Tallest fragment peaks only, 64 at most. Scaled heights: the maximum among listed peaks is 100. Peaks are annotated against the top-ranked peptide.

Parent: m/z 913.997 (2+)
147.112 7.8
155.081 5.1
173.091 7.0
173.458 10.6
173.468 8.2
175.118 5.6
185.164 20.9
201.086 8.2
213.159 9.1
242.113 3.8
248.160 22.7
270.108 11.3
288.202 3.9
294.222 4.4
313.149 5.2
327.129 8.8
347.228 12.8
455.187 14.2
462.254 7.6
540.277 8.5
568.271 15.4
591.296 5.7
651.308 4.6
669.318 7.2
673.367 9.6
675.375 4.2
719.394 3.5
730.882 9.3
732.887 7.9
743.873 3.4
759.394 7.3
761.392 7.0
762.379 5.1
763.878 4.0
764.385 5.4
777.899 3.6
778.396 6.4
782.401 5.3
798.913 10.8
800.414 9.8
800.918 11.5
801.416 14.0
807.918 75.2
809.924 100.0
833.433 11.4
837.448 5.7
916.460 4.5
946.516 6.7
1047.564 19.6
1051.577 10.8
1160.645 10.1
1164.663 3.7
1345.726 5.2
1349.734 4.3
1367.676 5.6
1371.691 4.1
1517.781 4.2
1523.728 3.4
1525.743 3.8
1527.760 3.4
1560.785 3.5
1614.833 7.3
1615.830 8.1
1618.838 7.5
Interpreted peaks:
147.112: y1
155.081: internal PG
185.164: a2
213.159: b2
248.160: y2
270.108: internal PGD
327.129: internal PGDG
347.228: y3
455.187: internal PGDGQ
462.254: y4
568.271: internal PGDGQI
591.296: y5
673.367: y12²⁺
719.394: y6
730.882: y13²⁺
759.394: y14²⁺
798.913: y15-H2O²⁺
807.918: y15²⁺
833.433: y7
946.516: y8
1047.564: y9
1160.645: y10
1345.726: y12
1517.781: y14
1614.833: y15
1615.830: y15 iso1
Assignment: LVPGDGQITINKEDVTK
Confidence in the match: confident
Next best: n/a
PTMs: none
Formula: C79H135N21O28
Theoretical neutral mass: 1825.9785 Da
Backbone bonds with an ion: 14 of 16
Neutral mass: 1825.979 Da

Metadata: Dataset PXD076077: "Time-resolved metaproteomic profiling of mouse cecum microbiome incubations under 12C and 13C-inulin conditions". Proteins were cut into peptides with trypsin. The fragmentation method was HCD, and the measurements were made on Orbitrap Fusion.